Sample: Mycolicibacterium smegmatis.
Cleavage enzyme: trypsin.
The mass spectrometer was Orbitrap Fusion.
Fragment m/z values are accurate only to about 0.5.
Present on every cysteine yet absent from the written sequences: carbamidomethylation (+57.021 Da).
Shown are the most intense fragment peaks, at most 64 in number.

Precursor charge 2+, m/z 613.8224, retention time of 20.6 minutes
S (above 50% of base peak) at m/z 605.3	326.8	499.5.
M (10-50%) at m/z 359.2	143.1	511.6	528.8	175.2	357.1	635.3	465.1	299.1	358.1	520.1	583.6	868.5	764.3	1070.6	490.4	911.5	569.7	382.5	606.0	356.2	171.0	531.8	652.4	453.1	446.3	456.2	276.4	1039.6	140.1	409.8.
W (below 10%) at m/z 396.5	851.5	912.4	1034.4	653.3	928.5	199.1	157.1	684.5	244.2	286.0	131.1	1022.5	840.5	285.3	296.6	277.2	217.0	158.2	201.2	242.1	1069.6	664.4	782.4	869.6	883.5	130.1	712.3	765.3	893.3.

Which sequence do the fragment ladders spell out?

Precursor m/z = 613.8224, charge = 2+, neutral mass = 1225.630 Da.

y ions read from the C-terminal end; the starting point is water plus a proton (19.018):
y1 175.2: +156.2 = R
y3 359.2: +184.0 = a mass that would fit A + L/I, or P + S
y5 652.4: +293.2 = a mass that would fit H + R
y7 928.5: +276.1 = a mass that would fit E + F, or E + M(+15.99), or L/I + Y
From the last y ion up to MH+: 298.1 = residues left unassigned

b ladder as read from the N-terminus, with a proton (1.007) as the base:
b2 171.0: +170.0 = a mass that would fit A + V, or G + L/I
b3 299.1: +128.1 = K/Q
b4 446.3: +147.2 = F
b6 712.3: +266.0 = a mass that would fit E + H
b7 868.5: +156.2 = R
From the last b ion to the whole peptide (MH+, less water): 340.1 = residues left unassigned

Joining the ladders at b 446.3 and y 652.4: 128.9 = E
Joining the ladders at b 712.3 and y 652.4: 137.1 = H

From these steps alone: [170.0 Da](K/Q)FEHR[184.0 Da]R.

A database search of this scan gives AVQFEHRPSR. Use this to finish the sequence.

Gap 170.0 -> AV (170.106)
Gap 184.0 -> PS (184.085)
Total: 1225.632 Da calculated, 1225.630 Da from the precursor.

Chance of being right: 0.99
What each peak is:
- y1, 175.2
- y3, 359.2
- y5, 652.4
- y5^2, 326.8
- y7, 928.5
- y7^2, 465.1
- y8^2, 528.8
- b2, 171.0
- b3, 299.1
- b4, 446.3
- b6, 712.3
- b7, 868.5
- y1-18, 157.1
- y2-18, 244.2
- y5-17, 635.3
- y6-17, 764.3
- y7-17, 911.5
- y8-17, 1039.6
- b7-17, 851.5
- a2, 143.1
- a6, 684.5
- a7, 840.5
- prec-18^2, 605.3
- y6-17 M+1, 765.3
- b7 M+1, 869.6
- y7-17 M+1, 912.4